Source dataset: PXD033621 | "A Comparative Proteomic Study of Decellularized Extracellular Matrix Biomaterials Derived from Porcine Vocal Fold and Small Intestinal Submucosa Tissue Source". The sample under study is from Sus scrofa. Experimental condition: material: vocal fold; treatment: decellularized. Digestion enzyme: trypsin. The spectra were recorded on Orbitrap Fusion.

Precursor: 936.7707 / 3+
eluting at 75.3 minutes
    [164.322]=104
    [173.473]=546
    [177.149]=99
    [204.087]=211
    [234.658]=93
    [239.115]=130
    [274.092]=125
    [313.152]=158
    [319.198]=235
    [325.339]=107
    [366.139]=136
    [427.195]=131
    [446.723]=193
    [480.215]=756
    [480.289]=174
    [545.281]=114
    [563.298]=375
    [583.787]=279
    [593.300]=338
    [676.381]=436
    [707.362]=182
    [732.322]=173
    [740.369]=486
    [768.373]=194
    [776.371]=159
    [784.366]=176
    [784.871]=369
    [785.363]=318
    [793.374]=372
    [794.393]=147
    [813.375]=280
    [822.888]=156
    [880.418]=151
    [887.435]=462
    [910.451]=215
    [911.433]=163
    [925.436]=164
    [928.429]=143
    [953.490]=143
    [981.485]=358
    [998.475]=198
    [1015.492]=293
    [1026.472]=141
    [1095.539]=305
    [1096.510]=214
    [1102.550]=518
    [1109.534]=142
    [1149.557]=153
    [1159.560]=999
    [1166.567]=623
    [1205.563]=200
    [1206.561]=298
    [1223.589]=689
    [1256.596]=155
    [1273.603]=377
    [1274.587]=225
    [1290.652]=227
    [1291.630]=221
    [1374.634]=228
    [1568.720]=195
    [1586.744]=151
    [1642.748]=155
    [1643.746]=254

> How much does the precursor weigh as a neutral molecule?
2807.290 Da, calculated as (m/z − 1.00728) × 3.

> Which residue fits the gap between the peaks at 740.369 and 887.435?
The gap amounts to 147.066; the matching residue is phenylalanine (F) at residue mass 147.068.

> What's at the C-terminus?
K (lysine).

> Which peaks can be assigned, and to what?
319.198 y3 +TAK | 480.215 y4 +C(+58.01) | 593.300 y5 +I | 740.369 y6 +F | 887.435 y7 +F | 1015.492 y8 +Q | 1159.560 y10 +GS | 1273.603 y11 +N | 1374.634 y12 +T | 793.374 y14++ +PN | 1642.748 y15 +G | 239.115 b2 +HT | 563.298 b6 | 676.381 b7 +L | 910.451 b9 +SM(+15.99) | 981.485 b10 +A | 1095.539 b11 +N | 1166.567 b12 +A | 583.787 b12++ | 1223.589 b13 +G | 768.373 b16++ +PNT | 998.475 y8-NH3 | 1568.720 y14-NH3 | 784.366 y14-H2O++ | 813.375 y15-NH3++ | 545.281 b6-H2O | 446.723 b9-H2O++ | 1206.561 b13-NH3 | 1026.472 b21-NH3++ | 953.490 a10 | 313.152 internal PNT | 427.195 internal PNTN | 1643.746 y15 isotope

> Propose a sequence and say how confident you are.
1. HTGPGILSM(+15.99)ANAGPNTNGSQFFIC(+58.01)TAK (0.99)

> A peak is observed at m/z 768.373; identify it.
m/z 768.373 is identified as b16++, representing the first 16 residues (HTGPGILSMANAGPNT), charge 2+.